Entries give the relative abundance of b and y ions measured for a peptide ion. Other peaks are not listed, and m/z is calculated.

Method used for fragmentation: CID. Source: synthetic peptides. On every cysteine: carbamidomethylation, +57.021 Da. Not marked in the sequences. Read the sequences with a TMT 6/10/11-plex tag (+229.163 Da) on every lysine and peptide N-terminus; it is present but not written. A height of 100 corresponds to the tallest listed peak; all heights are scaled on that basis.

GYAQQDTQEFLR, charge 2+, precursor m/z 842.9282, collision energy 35
287.192 : 6 b1
288.203 : 1 y2
435.271 : 14 y3
450.255 : 13 b2
521.292 : 14 b3
564.314 : 4 y4
649.351 : 18 b4
692.373 : 3 y5
777.409 : 14 b5
793.420 : 100 y6
892.436 : 92 b6
908.447 : 10 y7
993.484 : 8 b7
1036.506 : 11 y8
1121.542 : 8 b8
1164.564 : 9 y9
1235.601 : 16 y10
1250.585 : 21 b9
1397.653 : 9 b10
1398.665 : 10 y11
1510.738 : 12 b11

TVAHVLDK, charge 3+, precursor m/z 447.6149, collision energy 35
319.695 : 100 b4 2+
352.231 : 2 y4 2+
369.229 : 61 b5 2+
376.276 : 15 y1
420.761 : 2 y5 2+
425.771 : 10 b6 2+
430.286 : 2 b2
483.285 : 11 b7 2+
491.303 : 34 y2
501.323 : 29 b3
604.387 : 61 y3
638.382 : 20 b4
703.455 : 11 y4

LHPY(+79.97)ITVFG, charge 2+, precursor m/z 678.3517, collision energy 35
223.108 : 12 y2
322.176 : 3 y3
343.254 : 3 b1
410.701 : 3 b4 2+
423.224 : 3 y4
467.243 : 16 b5 2+
480.313 : 31 b2
507.228 : 1 y8 2+
517.767 : 84 b6 2+
536.308 : 4 y5
567.302 : 100 b7 2+
577.366 : 4 b3
640.836 : 78 b8 2+
779.338 : 1 y6
820.396 : 5 b4
876.390 : 16 y7
933.480 : 14 b5
1013.449 : 1 y8
1034.527 : 13 b6
1133.596 : 47 b7

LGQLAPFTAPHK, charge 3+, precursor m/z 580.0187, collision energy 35
257.171 : 19 y2 2+
305.697 : 36 y3 2+
341.216 : 4 y4 2+
343.254 : 2 b1
376.276 : 27 y1
391.740 : 5 y5 2+
400.276 : 2 b2
465.274 : 2 y6 2+
513.335 : 33 y2
528.334 : 9 b3
549.319 : 3 y8 2+
610.387 : 86 y3
641.418 : 15 b4
681.424 : 11 y4
681.890 : 4 b11 2+
698.401 : 2 y11 2+
712.456 : 100 b5
782.472 : 8 y5
929.541 : 3 y6
956.577 : 6 b7
1026.593 : 6 y7
1057.624 : 5 b8
1128.661 : 18 b9

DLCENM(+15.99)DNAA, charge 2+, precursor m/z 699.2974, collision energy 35
458.281 : 40 b2
618.312 : 60 b3
651.240 : 40 y6
747.354 : 100 b4
861.397 : 40 b5
1008.433 : 60 b6
1123.460 : 20 b7